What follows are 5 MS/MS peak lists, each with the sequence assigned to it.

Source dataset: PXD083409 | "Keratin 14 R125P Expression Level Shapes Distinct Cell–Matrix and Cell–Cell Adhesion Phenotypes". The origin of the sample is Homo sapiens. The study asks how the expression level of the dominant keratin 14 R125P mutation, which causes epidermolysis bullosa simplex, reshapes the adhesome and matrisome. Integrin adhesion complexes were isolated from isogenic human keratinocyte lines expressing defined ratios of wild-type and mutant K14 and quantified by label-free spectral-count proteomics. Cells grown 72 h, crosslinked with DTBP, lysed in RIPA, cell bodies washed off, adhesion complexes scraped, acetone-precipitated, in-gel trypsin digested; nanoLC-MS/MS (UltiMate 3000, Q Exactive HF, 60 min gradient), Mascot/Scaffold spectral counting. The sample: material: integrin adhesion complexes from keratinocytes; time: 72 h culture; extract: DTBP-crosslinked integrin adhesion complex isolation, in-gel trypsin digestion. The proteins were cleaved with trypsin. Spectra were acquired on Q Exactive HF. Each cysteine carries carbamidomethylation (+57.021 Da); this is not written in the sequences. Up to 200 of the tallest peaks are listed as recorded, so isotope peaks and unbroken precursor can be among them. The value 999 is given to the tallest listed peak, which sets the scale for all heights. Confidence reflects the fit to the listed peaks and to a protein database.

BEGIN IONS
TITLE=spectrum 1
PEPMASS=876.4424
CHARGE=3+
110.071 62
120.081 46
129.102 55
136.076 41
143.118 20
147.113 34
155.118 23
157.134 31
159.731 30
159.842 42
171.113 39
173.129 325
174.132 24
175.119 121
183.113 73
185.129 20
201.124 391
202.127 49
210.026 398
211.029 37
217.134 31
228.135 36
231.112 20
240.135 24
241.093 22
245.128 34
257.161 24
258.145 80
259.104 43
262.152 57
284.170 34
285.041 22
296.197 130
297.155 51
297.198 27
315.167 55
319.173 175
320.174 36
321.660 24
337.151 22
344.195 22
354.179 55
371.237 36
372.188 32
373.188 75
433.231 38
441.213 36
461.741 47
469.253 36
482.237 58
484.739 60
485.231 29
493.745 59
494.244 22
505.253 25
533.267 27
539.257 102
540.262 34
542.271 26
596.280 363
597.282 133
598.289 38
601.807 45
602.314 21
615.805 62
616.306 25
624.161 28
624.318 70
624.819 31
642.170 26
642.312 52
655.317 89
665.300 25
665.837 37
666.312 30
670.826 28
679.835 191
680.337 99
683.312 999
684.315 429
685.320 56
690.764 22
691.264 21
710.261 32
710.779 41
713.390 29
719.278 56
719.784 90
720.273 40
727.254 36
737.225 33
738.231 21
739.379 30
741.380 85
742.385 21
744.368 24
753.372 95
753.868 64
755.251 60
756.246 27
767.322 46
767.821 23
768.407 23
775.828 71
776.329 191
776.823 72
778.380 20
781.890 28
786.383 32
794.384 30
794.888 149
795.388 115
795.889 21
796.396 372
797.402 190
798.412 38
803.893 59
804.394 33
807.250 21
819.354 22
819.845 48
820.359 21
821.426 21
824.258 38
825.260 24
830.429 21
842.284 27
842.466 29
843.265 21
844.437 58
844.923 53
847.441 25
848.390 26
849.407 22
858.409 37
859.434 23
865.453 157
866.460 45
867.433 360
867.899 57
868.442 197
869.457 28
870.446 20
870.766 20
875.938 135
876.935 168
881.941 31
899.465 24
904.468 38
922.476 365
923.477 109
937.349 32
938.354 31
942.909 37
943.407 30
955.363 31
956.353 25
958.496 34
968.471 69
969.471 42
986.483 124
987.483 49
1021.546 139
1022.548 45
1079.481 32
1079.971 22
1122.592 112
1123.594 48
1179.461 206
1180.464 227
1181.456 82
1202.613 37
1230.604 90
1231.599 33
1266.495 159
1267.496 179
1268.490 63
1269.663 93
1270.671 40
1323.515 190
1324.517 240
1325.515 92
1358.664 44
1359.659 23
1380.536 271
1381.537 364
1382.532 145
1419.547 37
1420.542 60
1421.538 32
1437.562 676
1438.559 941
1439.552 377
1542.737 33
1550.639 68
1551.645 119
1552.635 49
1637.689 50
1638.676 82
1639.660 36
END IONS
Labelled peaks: 147.113 y1, 284.170 y2, 469.253 y5, 655.317 y7, 768.407 y8, 865.453 y9, 433.231 y9^2, 922.476 y10, 461.741 y10^2, 1021.546 y11, 1122.592 y12, 1269.663 y13, 821.426 y16^2, 505.253 b4, 642.312 b5, 321.660 b5^2, 741.380 b6, 986.483 b9, 493.745 b9^2, 542.271 b10^2, 1230.604 b11, 615.805 b11^2, 1358.664 b12, 679.835 b12^2, 753.372 b13^2, 803.893 b14^2, 881.941 b16^2, 129.102 y1-18, 847.441 y9-18, 904.468 y10-18, 968.471 b9-18, 484.739 b9-18^2, 485.231 b9-17^2, 533.267 b10-18^2, 670.826 b12-18^2, 744.368 b13-18^2, 794.888 b14-18^2, 713.390 a6, 1202.613 a11, 870.446 parent-18^3, 870.766 parent-17^3, 240.135 int VTG-18, 258.145 int VTG, 373.188 int PFQ, 110.071 imm H, 120.081 imm F, 136.076 imm Y, 494.244 b9^2 iso1, 616.306 b11^2 iso1, 680.337 b12^2 iso1, 742.385 b6 iso1, 753.868 b13^2 iso1, 795.388 b14-18^2 iso1, 795.889 b14-18^2 iso2, 804.394 b14^2 iso1, 866.460 y9 iso1, 923.477 y10 iso1, 969.471 b9-18 iso1, 987.483 b9 iso1, 1022.548 y11 iso1, 1123.594 y12 iso1, 1231.599 b11 iso1, 1270.671 y13 iso1, 1359.659 b12 iso1
Sequence: YRGQHVTGSPFQFTVGPLGEGGAHK
ID confidence: very strong

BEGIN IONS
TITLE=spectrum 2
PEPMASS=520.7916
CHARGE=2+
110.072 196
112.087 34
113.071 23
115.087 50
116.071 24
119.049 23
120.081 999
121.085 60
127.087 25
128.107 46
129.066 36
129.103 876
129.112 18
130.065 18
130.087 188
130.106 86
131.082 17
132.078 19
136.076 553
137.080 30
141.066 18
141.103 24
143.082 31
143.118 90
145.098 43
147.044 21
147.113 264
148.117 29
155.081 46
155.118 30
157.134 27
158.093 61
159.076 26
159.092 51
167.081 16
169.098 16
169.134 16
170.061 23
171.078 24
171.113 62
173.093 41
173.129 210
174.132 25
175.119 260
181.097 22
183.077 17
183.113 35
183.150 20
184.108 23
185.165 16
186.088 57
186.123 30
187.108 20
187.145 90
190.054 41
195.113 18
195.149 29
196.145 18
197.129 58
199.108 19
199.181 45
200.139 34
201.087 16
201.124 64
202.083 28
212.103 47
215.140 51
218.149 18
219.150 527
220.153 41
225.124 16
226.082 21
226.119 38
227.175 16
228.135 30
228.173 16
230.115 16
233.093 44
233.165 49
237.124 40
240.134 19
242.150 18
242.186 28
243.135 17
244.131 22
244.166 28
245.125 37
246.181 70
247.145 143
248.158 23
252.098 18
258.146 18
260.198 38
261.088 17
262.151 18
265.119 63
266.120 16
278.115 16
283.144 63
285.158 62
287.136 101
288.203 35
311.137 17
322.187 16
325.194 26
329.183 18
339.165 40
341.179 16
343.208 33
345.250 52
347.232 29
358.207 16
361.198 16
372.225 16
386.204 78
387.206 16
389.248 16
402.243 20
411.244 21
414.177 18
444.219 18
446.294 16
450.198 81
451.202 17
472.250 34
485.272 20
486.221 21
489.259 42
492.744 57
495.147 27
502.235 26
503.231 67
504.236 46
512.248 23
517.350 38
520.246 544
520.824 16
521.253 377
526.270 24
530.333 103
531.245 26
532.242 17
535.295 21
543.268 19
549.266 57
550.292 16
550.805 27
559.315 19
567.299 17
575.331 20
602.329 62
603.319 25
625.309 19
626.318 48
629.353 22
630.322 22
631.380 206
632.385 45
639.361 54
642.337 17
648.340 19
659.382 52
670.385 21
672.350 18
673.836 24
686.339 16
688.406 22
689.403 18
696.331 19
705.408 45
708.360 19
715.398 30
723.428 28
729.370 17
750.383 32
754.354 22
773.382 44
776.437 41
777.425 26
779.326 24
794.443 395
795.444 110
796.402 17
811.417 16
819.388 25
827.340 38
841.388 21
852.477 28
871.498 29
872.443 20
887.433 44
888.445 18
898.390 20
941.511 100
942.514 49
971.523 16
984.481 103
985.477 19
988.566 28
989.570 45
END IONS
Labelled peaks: 147.113 y1, 246.181 y2, 345.250 y3, 530.333 y5, 631.380 y6, 794.443 y7, 941.511 y8, 247.145 b2, 696.331 b6, 129.103 y1-18, 130.087 y1-17, 228.173 y2-18, 776.437 y7-18, 219.150 a2, 131.082 int TG-28, 141.066 int TG-18, 158.093 int GQ-28, 159.076 int TG, 186.088 int GQ, 200.139 int QV-28, 228.135 int QV, 237.124 int YT-28, 265.119 int YT, 285.158 int GQV, 287.136 int TGQ, 386.204 int TGQV, 450.198 int YTGQ, 120.081 imm F, 136.076 imm Y, 121.085 imm F iso1, 137.080 imm Y iso1, 148.117 y1 iso1, 220.153 a2 iso1, 266.120 int YT iso1, 387.206 int TGQV iso1, 451.202 int YTGQ iso1, 632.385 y6 iso1, 795.444 y7 iso1, 942.514 y8 iso1
Sequence: VFYTGQVVK
ID confidence: very strong

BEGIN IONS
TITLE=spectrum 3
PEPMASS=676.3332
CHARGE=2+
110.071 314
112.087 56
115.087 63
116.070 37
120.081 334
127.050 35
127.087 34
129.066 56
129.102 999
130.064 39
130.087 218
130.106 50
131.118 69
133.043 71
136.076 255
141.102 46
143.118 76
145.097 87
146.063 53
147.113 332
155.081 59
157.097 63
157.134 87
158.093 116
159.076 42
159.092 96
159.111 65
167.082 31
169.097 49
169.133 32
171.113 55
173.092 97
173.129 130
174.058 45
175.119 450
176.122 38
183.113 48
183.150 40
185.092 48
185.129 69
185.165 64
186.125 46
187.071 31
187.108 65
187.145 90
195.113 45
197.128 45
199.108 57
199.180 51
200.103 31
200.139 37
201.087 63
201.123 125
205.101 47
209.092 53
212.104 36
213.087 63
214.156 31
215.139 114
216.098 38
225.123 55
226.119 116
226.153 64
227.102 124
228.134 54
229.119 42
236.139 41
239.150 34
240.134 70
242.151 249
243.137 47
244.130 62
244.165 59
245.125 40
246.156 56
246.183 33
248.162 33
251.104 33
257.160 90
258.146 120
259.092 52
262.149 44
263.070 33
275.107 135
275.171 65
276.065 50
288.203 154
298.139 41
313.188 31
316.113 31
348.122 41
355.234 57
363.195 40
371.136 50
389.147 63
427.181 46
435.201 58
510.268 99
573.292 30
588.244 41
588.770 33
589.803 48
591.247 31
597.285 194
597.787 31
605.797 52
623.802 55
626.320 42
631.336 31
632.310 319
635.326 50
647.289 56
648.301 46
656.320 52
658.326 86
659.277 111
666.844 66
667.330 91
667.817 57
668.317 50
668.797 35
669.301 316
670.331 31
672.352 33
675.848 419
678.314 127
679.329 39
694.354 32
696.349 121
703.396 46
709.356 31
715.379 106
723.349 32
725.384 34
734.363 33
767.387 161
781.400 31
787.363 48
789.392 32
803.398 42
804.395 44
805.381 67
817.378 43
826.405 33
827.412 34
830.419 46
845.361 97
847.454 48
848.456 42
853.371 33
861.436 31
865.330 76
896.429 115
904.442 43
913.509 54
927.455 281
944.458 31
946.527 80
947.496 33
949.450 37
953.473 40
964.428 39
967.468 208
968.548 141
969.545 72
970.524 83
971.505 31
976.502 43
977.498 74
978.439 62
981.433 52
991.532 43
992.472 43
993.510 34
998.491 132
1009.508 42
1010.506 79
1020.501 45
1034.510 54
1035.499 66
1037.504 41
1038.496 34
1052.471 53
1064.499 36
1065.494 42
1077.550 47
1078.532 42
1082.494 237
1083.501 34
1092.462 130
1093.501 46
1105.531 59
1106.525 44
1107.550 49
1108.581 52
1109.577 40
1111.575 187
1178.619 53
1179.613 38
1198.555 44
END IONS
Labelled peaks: 147.113 y1, 275.171 y2, 703.396 y6, 946.527 y8, 1077.550 y9, 1178.619 y10, 589.803 y10^2, 174.058 b1, 275.107 b2, 865.330 b7, 978.439 b8, 129.102 y1-18, 130.087 y1-17, 257.160 y2-18, 258.146 y2-17, 146.063 a1, 667.330 parent-18^2, 667.817 parent-17^2, 130.106 y1-18 iso1, 668.317 parent-17^2 iso1, 1179.613 y10 iso1
Sequence: [Acetyl]-MTMDKSELVQK
ID confidence: strong

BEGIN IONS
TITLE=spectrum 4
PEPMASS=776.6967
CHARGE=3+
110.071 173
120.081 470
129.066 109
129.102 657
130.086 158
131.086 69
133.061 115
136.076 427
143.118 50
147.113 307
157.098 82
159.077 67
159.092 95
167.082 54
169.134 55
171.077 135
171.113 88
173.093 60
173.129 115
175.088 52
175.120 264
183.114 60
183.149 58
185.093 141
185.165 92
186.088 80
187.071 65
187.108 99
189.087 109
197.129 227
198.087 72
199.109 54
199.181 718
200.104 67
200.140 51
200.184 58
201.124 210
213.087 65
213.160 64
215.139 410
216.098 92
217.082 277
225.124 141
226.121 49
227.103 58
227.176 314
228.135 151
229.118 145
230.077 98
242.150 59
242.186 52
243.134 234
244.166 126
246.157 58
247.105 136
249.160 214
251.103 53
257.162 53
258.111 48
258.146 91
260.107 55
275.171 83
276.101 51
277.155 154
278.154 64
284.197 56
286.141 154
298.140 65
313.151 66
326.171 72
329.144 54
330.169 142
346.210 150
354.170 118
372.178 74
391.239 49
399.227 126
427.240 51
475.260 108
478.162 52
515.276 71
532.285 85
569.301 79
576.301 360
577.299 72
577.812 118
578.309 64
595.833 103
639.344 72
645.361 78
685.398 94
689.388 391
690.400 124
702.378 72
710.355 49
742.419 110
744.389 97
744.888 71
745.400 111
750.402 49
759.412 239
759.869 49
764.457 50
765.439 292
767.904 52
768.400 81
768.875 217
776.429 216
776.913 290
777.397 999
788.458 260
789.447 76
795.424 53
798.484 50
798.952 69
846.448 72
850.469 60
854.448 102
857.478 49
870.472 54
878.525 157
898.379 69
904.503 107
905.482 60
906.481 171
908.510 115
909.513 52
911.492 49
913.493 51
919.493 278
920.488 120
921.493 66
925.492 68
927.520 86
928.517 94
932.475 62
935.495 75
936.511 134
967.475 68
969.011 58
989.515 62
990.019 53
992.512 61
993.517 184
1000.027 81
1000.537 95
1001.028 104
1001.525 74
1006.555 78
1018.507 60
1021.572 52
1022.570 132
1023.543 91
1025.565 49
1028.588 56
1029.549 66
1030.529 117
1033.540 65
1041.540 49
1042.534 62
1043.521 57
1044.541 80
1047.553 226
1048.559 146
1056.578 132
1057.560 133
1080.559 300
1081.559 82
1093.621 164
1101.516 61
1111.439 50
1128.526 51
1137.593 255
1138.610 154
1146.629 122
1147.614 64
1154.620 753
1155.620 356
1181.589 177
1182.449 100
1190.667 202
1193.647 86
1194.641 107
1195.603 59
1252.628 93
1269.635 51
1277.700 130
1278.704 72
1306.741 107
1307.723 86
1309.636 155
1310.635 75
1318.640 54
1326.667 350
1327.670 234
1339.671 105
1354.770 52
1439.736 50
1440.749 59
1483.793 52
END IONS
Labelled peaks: 147.113 y1, 275.171 y2, 346.210 y3, 475.260 y4, 576.301 y5, 689.388 y6, 788.458 y7, 919.493 y8, 1047.553 y9, 1146.629 y10, 243.134 b2, 372.178 b3, 1111.439 b9, 1182.449 b10, 129.102 y1-18, 130.086 y1-17, 257.162 y2-18, 258.146 y2-17, 1029.549 y9-18, 1030.529 y9-17, 515.276 y9-18^2, 225.124 b2-18, 354.170 b3-18, 215.139 a2, 286.141 int DAV, 329.144 int EAQ, 478.162 int DTNM[Oxidation], 120.081 imm F, 577.299 y5 iso1, 920.488 y8 iso1, 921.493 y8 iso2, 1048.559 y9 iso1
Sequence: ELEFDTNM[Oxidation]DAVQMVITEAQK
ID confidence: very strong

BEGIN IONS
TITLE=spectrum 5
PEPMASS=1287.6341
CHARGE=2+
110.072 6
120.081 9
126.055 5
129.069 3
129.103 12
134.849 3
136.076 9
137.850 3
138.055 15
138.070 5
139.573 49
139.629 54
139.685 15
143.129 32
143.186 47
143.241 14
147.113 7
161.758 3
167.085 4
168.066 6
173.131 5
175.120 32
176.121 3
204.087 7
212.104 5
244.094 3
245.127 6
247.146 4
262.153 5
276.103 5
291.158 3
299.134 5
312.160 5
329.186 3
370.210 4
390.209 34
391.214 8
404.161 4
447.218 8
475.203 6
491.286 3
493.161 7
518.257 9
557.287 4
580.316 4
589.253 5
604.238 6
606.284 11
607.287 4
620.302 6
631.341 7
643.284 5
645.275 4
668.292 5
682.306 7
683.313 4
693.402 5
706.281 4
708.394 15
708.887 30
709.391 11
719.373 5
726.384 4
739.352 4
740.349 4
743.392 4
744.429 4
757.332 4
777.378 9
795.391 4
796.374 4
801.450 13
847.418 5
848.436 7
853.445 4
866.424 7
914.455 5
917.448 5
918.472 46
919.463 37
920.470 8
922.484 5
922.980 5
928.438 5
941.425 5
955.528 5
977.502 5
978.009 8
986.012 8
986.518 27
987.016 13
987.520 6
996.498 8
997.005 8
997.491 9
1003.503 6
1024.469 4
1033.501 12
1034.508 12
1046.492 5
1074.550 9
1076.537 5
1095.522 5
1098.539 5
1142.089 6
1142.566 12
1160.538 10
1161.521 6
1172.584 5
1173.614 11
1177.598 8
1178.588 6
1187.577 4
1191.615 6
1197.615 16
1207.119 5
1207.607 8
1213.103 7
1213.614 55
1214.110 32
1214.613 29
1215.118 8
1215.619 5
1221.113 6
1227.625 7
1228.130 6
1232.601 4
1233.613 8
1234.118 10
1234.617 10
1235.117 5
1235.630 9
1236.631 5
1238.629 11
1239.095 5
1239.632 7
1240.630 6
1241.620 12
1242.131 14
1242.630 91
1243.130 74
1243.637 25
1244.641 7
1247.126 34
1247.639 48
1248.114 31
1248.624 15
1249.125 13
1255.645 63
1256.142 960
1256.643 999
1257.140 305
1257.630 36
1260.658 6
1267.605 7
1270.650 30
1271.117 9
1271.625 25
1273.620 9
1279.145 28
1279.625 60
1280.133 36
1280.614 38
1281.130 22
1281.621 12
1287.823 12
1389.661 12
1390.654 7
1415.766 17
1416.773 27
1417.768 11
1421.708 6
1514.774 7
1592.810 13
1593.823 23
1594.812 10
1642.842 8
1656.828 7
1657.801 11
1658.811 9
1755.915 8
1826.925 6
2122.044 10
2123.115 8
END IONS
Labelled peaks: 175.120 y1, 262.153 y2, 390.209 y4, 606.284 y6, 719.373 y7, 847.418 y8, 918.472 y9, 1033.501 y10, 1415.766 y13, 708.394 y13^2, 986.012 y18^2, 276.103 b2, 404.161 b3, 475.203 b4, 604.238 b5, 1656.828 b14, 245.127 y2-17, 589.253 y6-17, 1172.584 y11-17, 977.502 y18-17^2, 212.104 b2-64, 1592.810 b14-64, 919.463 b16-18^2, 1255.645 parent-64^2, 1279.145 parent-17^2, 176.121 y1 iso1, 391.214 y4 iso1, 607.287 y6 iso1, 978.009 y18-17^2 iso1, 1034.508 y10 iso1, 1416.773 y13 iso1, 1417.768 y13 iso2, 1593.823 b14-64 iso1, 1594.812 b14-64 iso2
Sequence: M[Oxidation]QQAEQALQDILRDAQISEGASR
ID confidence: strong